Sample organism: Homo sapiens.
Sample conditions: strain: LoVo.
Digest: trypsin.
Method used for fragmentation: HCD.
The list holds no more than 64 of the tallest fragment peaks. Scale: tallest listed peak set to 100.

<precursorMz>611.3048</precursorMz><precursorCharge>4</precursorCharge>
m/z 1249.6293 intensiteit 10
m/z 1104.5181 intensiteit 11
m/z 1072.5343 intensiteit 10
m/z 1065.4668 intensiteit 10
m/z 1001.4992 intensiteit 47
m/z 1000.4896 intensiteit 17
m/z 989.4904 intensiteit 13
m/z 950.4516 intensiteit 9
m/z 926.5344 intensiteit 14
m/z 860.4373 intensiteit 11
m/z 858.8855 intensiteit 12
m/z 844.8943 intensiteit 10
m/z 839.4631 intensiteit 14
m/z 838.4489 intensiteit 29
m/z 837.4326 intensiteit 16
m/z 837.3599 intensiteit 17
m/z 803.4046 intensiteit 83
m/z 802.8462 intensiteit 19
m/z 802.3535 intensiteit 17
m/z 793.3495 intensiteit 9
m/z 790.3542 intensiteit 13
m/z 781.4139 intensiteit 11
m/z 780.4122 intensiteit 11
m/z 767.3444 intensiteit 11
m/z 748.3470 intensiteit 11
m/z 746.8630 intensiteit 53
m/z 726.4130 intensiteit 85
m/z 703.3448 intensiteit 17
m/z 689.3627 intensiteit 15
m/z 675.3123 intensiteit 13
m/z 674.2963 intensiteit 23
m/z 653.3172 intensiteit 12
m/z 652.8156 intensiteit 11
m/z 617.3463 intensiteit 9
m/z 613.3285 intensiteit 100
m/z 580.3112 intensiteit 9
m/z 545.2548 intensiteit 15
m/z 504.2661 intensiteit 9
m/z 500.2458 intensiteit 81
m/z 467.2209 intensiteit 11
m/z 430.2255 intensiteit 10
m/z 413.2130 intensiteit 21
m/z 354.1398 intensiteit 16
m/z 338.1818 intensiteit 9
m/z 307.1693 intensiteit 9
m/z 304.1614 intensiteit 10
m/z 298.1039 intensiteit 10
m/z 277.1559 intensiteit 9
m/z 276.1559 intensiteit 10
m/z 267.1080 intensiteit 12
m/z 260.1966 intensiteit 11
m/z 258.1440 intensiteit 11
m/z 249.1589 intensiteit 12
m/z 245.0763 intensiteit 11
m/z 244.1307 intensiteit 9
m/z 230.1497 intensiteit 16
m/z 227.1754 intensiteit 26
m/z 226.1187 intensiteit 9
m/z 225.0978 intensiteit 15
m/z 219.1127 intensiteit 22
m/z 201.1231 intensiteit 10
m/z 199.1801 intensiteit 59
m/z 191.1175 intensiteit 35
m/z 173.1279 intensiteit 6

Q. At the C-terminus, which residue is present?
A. Lysine, K.

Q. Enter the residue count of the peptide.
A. Residue count: 20.

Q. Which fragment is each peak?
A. 173.1279 = int. SL-CO, 199.1801 = int. LL-CO, 201.1231 = int. SL, 225.0978 = int. SH, 227.1754 = int. LL, 230.1497 = b2, 244.1307 = int. DK, 245.0763 = int. DE, 249.1589 = int. YL-CO, 258.1440 = y2-H2O, 267.1080 = int. HE, 276.1559 = y2, 277.1559 = int. YL, 307.1693 = y5(2+), 338.1818 = int. ISH, 354.1398 = int. SHE, 413.2130 = y3, 430.2255 = b4, 467.2209 = b8-NH3(2+), 500.2458 = y4, 545.2548 = b5, 613.3285 = y5, 674.2963 = b6, 689.3627 = y11(2+), 726.4130 = y6, 746.8630 = y12(2+), 793.3495 = b13-H2O(2+), 802.3535 = b13(2+), 803.4046 = y13(2+), 837.3599 = b7, 858.8855 = b14(2+), 926.5344 = y8, 950.4516 = b8, 1065.4668 = b9, 1249.6293 = y10

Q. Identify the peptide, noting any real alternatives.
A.
#1 TKEADEYLDKYC[Carbamidomethyl]SLLISHEK (confidence 99%)

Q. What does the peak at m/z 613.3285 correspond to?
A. The peak at m/z 613.3285 is the ion y5, which here means the last 5 residues (ISHEK), charge 1+.

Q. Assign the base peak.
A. You are looking at y5 at m/z 613.3285, which corresponds to the last 5 residues (ISHEK), charge 1+.

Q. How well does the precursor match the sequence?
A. Theoretical m/z 611.3019; mass error +4.8 ppm.

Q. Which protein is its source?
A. Centromere protein F (CENPF, P49454), residues 2854 to 2873.